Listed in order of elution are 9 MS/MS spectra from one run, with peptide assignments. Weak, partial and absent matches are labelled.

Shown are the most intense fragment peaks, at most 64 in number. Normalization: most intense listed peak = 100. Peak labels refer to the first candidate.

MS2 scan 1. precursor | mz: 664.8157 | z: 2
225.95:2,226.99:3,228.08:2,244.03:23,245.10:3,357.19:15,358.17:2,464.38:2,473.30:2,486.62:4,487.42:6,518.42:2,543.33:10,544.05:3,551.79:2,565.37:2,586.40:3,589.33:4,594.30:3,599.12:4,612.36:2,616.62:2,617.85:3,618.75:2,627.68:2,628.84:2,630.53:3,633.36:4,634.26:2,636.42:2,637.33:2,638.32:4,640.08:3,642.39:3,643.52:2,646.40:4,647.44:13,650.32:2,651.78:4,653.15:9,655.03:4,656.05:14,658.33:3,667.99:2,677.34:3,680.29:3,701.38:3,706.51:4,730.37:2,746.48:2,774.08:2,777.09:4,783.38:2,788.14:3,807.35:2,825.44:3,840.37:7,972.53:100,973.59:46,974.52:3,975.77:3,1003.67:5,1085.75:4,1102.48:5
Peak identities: {"244.03": "b2", "357.19": "b3", "358.17": "b3 iso1", "543.33": "y9++", "565.37": "b5-H2O", "633.36": "y5", "634.26": "y5 iso1", "656.05": "precursor-H2O++", "746.48": "y6", "807.35": "b7-H2O", "825.44": "b7", "972.53": "y8", "973.59": "y8 iso1"}
Match: DQIPELENNEK (confidence 75%)

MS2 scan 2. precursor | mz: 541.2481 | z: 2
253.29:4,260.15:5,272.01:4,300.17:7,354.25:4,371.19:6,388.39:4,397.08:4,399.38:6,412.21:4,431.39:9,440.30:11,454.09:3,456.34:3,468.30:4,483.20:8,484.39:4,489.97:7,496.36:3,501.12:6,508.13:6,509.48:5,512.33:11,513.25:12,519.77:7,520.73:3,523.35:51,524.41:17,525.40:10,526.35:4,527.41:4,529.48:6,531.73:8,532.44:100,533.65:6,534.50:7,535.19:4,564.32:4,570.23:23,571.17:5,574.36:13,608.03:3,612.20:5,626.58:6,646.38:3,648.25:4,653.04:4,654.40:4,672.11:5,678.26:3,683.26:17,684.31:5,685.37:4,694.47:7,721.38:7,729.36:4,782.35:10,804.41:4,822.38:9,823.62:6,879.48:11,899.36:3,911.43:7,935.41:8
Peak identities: {"388.39": "y3", "431.39": "y7-H2O++", "440.30": "y7++", "508.13": "b5", "532.44": "precursor-H2O++", "574.36": "y4", "721.38": "y5", "822.38": "y6 or b7", "879.48": "y7", "935.41": "b8"}
Match: DSGTM[+15.9949]WQLK (confidence 99%)
Elemental formula: C46H72N12O16S; Backbone bonds with an ion: 5 of 8; Protein's organism: Homo sapiens; Order not fixed by the main ion series: D1-S2, G3-T4, Q7-L8

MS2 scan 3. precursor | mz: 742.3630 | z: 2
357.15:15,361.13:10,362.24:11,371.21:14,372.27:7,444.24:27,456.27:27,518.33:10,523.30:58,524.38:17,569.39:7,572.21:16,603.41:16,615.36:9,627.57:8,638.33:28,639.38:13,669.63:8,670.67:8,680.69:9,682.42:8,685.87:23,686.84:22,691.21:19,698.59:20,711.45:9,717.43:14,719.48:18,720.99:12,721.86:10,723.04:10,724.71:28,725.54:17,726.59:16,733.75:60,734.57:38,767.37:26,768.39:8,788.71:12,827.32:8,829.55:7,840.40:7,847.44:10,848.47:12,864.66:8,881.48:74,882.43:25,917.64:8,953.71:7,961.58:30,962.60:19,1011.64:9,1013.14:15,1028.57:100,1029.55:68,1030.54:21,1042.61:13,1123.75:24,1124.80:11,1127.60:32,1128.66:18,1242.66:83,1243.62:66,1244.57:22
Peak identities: {"357.15": "b3", "456.27": "b4", "523.30": "y4", "524.38": "y4 iso1", "603.41": "b5", "638.33": "y5", "639.38": "y5 iso1", "685.87": "y11++", "717.43": "b6", "733.75": "precursor-H2O++", "767.37": "y6", "768.39": "y6 iso1", "829.55": "b7-NH3", "881.48": "y7", "882.43": "y7 iso1", "961.58": "b8", "962.60": "b8 iso1", "1028.57": "y8", "1029.55": "y8 iso1", "1127.60": "y9", "1128.66": "y9 iso1", "1242.66": "y10", "1243.62": "y10 iso1"}
Match: LKDVFNEDFSNR (confidence 99%)
Elemental formula: C65H98N18O22; Backbone bonds with an ion: 8 of 11; Protein's organism: Homo sapiens; Order not fixed by the main ion series: F9-R12

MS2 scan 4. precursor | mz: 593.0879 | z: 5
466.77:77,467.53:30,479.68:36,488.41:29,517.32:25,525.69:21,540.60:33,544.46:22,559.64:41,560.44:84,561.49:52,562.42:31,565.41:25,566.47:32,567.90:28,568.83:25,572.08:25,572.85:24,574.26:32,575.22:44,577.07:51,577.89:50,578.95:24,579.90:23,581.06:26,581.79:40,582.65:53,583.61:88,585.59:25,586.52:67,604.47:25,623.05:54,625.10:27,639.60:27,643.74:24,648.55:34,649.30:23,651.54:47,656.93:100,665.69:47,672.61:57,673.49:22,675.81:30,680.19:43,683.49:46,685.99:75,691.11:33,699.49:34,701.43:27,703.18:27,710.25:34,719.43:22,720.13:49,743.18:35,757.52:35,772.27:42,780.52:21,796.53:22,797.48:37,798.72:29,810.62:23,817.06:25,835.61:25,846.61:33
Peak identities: -
Match: none found

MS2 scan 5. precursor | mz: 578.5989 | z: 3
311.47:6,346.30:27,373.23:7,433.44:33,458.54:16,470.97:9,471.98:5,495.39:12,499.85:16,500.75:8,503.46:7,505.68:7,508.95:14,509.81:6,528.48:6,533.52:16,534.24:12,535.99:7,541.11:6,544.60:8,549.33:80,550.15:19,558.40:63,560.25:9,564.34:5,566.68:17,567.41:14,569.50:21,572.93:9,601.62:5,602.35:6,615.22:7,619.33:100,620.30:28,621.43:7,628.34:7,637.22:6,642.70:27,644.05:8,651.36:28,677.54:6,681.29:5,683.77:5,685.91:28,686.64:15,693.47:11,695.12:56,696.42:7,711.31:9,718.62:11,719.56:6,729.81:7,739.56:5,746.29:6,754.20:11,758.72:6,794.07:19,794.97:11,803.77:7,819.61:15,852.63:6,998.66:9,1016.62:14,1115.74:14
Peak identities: {"311.47": "a3", "346.30": "y3", "433.44": "y4", "458.54": "b7++", "499.85": "b8-H2O++", "503.46": "y8++", "508.95": "b8++", "549.33": "b9-H2O++", "558.40": "b9++", "564.34": "b5-H2O", "572.93": "precursor-H2O+++", "619.33": "y5", "620.30": "y5 iso1", "642.70": "b10-H2O++", "651.36": "b10++", "695.12": "b11++", "718.62": "y6", "719.56": "y6 iso1", "819.61": "y7", "998.66": "b8-H2O", "1016.62": "b8", "1115.74": "b9"}
Match: NSHQDFWTVWSGNR (confidence 90%)
Elemental formula: C77H104N24O23; Backbone bonds with an ion: 6 of 13; Protein's organism: Homo sapiens; Order not fixed by the main ion series: N1-F6, G12-R14

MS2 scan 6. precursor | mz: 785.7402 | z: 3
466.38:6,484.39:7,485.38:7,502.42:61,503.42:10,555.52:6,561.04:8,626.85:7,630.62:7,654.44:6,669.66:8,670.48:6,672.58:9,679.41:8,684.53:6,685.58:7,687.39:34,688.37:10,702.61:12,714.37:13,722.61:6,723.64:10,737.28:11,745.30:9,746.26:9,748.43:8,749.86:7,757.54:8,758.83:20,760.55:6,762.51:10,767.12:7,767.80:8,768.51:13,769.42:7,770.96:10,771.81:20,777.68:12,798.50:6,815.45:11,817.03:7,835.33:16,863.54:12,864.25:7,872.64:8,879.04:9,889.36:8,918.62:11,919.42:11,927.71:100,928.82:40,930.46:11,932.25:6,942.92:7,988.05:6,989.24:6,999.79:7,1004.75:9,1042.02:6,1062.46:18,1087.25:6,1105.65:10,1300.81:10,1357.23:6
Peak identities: {"485.38": "y5-NH3", "502.42": "y5", "503.42": "y5 iso1", "687.39": "y7", "688.37": "y7 iso1", "714.37": "y14++ or b13++", "770.96": "y15++ or b14++", "815.45": "y8 or b7", "835.33": "b15++", "863.54": "b16++", "918.62": "b17-H2O++", "927.71": "b17++", "999.79": "y10", "1004.75": "b19++"}
Match: KLPAEEFLGEELALQGQPGNSK (confidence 90%)
Elemental formula: C104H167N27O35; Backbone bonds with an ion: 5 of 21; Protein's organism: Homo sapiens; Order not fixed by the main ion series: K1-L12, A13-Q15, P18-G19, N20-K22

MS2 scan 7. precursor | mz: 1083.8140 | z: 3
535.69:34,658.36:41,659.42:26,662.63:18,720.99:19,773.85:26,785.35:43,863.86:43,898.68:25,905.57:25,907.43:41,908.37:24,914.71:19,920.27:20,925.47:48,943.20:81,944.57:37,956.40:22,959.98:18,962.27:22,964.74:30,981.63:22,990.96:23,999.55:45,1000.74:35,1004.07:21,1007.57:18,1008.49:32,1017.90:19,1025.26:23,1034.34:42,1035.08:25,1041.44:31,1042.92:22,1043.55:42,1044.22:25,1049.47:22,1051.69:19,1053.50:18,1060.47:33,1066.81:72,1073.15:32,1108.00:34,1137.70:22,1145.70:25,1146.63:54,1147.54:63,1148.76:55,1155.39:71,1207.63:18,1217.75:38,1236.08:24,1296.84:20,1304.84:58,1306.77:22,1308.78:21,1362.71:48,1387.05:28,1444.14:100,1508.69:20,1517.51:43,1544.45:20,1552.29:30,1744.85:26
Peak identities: {"658.36": "b7", "785.35": "y6", "898.68": "y7", "925.47": "b10-H2O", "964.74": "b19-H2O++", "981.63": "y8-H2O", "999.55": "y8", "1000.74": "y8 iso1", "1041.44": "y18++", "1043.55": "b21-H2O++", "1146.63": "y9", "1217.75": "y10", "1296.84": "y23++", "1304.84": "y11", "1552.29": "b29++"}
Match: TPEGDASPSTPEENETTTTSAFTIQEYFAK (confidence 90%)
Elemental formula: C140H209N33O56; Backbone bonds with an ion: 9 of 29; Protein's organism: Homo sapiens; Order not fixed by the main ion series: T1-S7, P8-E12, E13-T19, Q25-A29

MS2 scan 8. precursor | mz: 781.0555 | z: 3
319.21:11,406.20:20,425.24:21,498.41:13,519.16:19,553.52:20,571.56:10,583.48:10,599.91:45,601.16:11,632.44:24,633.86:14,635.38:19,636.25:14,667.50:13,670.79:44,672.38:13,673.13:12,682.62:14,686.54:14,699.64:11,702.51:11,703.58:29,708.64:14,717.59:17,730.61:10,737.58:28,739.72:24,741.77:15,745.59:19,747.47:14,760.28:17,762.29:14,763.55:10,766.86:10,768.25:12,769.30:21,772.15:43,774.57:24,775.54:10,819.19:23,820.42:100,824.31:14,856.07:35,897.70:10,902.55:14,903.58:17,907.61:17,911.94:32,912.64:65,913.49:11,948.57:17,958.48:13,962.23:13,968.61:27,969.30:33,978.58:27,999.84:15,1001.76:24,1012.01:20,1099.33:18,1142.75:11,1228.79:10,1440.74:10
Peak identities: -
Match: unknown

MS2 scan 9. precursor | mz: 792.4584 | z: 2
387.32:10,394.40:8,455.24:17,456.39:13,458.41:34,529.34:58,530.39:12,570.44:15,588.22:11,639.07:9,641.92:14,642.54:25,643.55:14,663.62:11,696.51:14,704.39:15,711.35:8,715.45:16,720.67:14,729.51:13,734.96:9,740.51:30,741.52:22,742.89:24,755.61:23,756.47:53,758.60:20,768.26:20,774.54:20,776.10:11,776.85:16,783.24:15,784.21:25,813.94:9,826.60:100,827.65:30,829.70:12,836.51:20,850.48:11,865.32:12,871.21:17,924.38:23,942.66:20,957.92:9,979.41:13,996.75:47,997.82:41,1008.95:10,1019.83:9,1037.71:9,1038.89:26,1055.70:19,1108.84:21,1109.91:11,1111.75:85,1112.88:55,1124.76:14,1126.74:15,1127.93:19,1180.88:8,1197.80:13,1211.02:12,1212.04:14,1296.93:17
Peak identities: {"387.32": "y3", "455.24": "b5-H2O", "458.41": "y4", "529.34": "y5", "530.39": "y5 iso1", "570.44": "b6-H2O", "588.22": "b6", "642.54": "y6", "740.51": "b8-H2O", "755.61": "y7", "758.60": "b8", "826.60": "y8", "827.65": "y8 iso1", "942.66": "b10", "996.75": "y10", "1037.71": "b11-H2O", "1055.70": "b11", "1111.75": "y11", "1112.88": "y11 iso1", "1126.74": "b12", "1197.80": "b13", "1296.93": "b14"}
Match: GTNTVDGLALLAAVLR (confidence 99%)
Elemental formula: C69H122N20O22; Backbone bonds with an ion: 9 of 15; Protein's organism: Homo sapiens; Order not fixed by the main ion series: G1-V5, G7-L8, L15-R16

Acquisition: The sample is from Homo sapiens. Enzyme used for proteolysis: trypsin. The measurements used LTQ Orbitrap Velos as the mass spectrometer and CID for fragmentation. Fragment tolerance: 0.5 m/z.